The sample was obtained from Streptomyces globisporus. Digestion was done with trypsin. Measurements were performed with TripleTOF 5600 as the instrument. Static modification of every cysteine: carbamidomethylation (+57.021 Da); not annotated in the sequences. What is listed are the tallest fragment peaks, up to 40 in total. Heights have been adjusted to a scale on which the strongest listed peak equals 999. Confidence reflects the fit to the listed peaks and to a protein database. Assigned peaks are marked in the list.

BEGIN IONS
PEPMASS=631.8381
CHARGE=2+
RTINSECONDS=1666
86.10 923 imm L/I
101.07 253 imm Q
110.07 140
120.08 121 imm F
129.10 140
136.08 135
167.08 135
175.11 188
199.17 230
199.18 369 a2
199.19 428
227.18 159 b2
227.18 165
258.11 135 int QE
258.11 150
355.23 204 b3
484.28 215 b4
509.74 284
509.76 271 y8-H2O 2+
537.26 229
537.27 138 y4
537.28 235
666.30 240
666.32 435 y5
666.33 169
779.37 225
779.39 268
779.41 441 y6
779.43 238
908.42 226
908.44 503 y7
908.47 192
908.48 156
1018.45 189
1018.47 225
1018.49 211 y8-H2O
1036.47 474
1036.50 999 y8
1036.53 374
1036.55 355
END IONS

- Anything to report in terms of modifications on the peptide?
  No modifications to list.

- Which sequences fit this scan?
  IIQELESQFR
Confidence in the match: 99%
Next best: none

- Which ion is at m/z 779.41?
  The peak at m/z 779.41 belongs to y6, i.e. the last 6 residues (LESQFR), charge 1+.

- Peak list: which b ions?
  b2, b3 and b4.

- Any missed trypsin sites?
  No.

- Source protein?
  Pyruvate dehydrogenase E1 component (SGL43_01488, A0ABN8UZM7), residues 289 to 298; it is shared, with other genes numbering 1.